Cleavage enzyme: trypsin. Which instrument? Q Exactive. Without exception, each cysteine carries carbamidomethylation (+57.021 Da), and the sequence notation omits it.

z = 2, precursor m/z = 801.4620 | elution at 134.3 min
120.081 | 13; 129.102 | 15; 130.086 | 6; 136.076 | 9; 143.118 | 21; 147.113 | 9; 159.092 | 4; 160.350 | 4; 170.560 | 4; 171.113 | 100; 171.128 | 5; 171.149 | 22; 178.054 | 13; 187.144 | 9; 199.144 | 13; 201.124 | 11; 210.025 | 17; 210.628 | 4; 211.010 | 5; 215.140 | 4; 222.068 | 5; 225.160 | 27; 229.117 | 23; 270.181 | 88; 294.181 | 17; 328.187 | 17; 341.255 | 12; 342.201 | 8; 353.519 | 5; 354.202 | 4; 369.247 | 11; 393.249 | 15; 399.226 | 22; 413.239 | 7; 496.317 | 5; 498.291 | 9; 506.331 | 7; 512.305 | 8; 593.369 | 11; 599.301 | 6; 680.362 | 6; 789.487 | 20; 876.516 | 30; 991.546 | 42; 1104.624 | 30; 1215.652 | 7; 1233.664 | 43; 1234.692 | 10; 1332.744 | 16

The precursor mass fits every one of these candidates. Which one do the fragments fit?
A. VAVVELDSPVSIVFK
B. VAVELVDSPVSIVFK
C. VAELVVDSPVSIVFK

A

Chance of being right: 0.99
Peak labels: y1 at 147.113; y2 at 294.181; y3 at 393.249; y4 at 506.331; y5 at 593.369; y7 at 789.487; y8 at 876.516; y9 at 991.546; y10 at 1104.624; y11 at 1233.664; y12 at 1332.744; b2 at 171.113; b3 at 270.181; b4 at 369.247; b5 at 498.291; y1-H2O at 129.102; y1-NH3 at 130.086; y11-H2O at 1215.652; a2 at 143.118; a4 at 341.255; VV-CO internal at 171.149; VV internal at 199.144; SI internal at 201.124; VE internal at 229.117; VVE internal at 328.187; VEL internal at 342.201; AVVE internal at 399.226; imm(F) at 120.081